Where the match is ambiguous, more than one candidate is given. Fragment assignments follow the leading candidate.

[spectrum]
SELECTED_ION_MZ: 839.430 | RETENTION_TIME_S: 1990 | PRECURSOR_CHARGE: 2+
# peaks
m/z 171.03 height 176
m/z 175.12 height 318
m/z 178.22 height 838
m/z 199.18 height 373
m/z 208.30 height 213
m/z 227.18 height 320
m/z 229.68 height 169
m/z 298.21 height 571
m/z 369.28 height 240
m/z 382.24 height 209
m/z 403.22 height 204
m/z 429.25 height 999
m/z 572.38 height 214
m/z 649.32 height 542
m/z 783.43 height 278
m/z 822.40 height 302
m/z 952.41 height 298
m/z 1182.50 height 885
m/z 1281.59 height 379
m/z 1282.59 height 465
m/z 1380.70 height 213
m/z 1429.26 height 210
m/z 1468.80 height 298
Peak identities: y1 +R 175.12, y5 649.32, y8 +STD 952.41, y10 +TE 1182.50, y11 +V 1281.59, b2 +LL 227.18, b3 +A 298.21, a2 199.18, y11 iso1 1282.59
Proposed peptide: LLAVVTESTDAHHER
Chance of being right: 99%
Could also be: none close
Chemical formula: C71H116N22O25 | Calculated monoisotopic mass: 1676.8482 Da | Intensity explained: 48% | Bonds covered: 7 of 14 | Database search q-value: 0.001 | Protein: ER membrane protein complex subunit 1 (EMC1, Q8N766) | Location: 740-754 | Species: Homo sapiens | Cleavage: one end was not made by the enzyme

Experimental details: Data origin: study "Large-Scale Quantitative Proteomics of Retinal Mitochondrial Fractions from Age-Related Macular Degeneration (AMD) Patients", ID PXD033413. Organism: Homo sapiens. Conditions of this sample: material: retinal pigment epithelium, organelle-enriched fraction; clinical group: no AMD (Minnesota Grading System stage 1). Enzyme used for proteolysis: trypsin. Acquisition was done on Orbitrap Fusion Lumos.